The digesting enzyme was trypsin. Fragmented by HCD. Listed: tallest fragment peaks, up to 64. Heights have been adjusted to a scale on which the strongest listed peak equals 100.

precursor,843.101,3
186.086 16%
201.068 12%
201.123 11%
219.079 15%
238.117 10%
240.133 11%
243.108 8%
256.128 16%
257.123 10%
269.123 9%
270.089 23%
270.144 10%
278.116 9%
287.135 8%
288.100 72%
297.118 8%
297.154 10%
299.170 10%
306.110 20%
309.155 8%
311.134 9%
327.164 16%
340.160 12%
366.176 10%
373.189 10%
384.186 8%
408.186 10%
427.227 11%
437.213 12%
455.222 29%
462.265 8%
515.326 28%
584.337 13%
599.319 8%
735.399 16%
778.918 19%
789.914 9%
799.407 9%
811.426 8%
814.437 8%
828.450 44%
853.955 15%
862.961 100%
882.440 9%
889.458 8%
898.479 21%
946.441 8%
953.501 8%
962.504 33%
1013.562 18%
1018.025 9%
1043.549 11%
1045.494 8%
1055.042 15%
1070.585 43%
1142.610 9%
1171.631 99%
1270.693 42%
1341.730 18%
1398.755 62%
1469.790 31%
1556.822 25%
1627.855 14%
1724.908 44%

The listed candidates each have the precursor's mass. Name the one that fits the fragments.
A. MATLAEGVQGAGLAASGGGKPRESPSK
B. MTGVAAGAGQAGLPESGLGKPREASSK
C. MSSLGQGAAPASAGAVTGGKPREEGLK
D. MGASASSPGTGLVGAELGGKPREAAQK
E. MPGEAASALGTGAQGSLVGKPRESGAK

MSSLGQGAAPASAGAVTGGKPREEGLK, listed as C.

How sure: 99%
Peak assignments: 862.961 = y18^2 | 1171.631 = y11 | 288.100 = b3-18 | 1398.755 = y14 | 828.450 = y7 | 1724.908 = y18 | 1070.585 = y10 | 1270.693 = y12 | 962.504 = y21^2 | 1469.790 = y15 | 455.222 = internal-PASAGA | 1556.822 = y16 | 898.479 = y19^2 | 306.110 = b3 | 778.918 = y16^2 | 1013.562 = y9 | 1341.730 = y13 | 327.164 = internal-APAS | 735.399 = y15^2 | 186.086 = internal-GQ | 256.128 = internal-PAS | 853.955 = y18-18^2 | 1055.042 = y23^2 | 219.079 = b2 | 1627.855 = y17 | 201.068 = b2-18 | 240.133 = internal-AAP | 201.123 = internal-SL | 257.123 = internal-QGA | 299.170 = internal-LGQ | 297.154 = internal-GAAP | 238.117 = internal-PAS-18 | 1018.025 = y22-17^2 | 278.116 = a3 | 243.108 = internal-GQG | 953.501 = y21-18^2 | 814.437 = y17^2 | 384.186 = internal-PASAG | 811.426 = y7-17